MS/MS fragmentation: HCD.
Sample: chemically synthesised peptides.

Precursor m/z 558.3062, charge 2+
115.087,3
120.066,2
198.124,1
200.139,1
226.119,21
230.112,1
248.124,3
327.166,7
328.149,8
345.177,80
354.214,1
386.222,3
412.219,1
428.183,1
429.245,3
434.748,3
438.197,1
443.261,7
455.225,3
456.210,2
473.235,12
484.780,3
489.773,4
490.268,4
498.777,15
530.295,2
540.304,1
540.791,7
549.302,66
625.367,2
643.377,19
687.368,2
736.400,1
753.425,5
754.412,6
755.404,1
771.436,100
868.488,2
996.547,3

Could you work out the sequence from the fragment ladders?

The precursor ion (m/z 558.3062, charge 2+) has a neutral mass of 1114.598 Da.

y series from the C-terminal end, starting value H2O + H+ (19.018):
y1 120.066: +101.048 = T
y2 248.124: +128.058 = Q
y3 345.177: +97.053 = P
y4 473.235: +128.058 = Q
y6 687.368: +214.133 = a gap, perhaps L/I + T
The gap from the last y ion to the whole peptide (MH+) is 428.24, which corresponds to an unassigned stretch

In the b series, reading runs from the N-terminus and begins at a proton (1.007):
b2 200.139: +199.132 = a gap, perhaps A + K
b4 429.245: +229.106 = a gap, perhaps Q + T
b5 530.295: +101.050 = T
b6 643.377: +113.082 = L/I
b7 771.436: +128.059 = Q
b8 868.488: +97.052 = P
b9 996.547: +128.059 = Q
Delta (MH+ - H2O - last b): 101.05 = T

What the steps support is [gap 199.132][gap 229.106]TLQPQT; they leave the rest open. L = Leu or Ile.

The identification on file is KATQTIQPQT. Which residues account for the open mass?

KA weighs 199.132, for the gap of 199.132.
TQ weighs 229.106, for the gap of 229.106.
Its calculated mass is 1114.598 Da, and the precursor gives 1114.598.

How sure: near certain
Interpreted peaks: 120.066 = y1 | 198.124 = internal QP-CO | 200.139 = b2 | 226.119 = internal QP | 230.112 = y2-H2O | 248.124 = y2 | 327.166 = y3-H2O | 328.149 = y3-NH3 | 345.177 = y3 | 386.222 = b7++ | 412.219 = b4-NH3 | 429.245 = b4 | 434.748 = b8++ | 455.225 = y4-H2O | 456.210 = y4-NH3 | 473.235 = y4 | 489.773 = b9-H2O++ | 490.268 = b9-NH3++ | 498.777 = b9++ | 530.295 = b5 | 549.302 = p-H2O++ | 625.367 = b6-H2O | 643.377 = b6 | 687.368 = y6 | 753.425 = b7-H2O | 754.412 = b7-NH3 | 771.436 = b7 | 868.488 = b8 | 996.547 = b9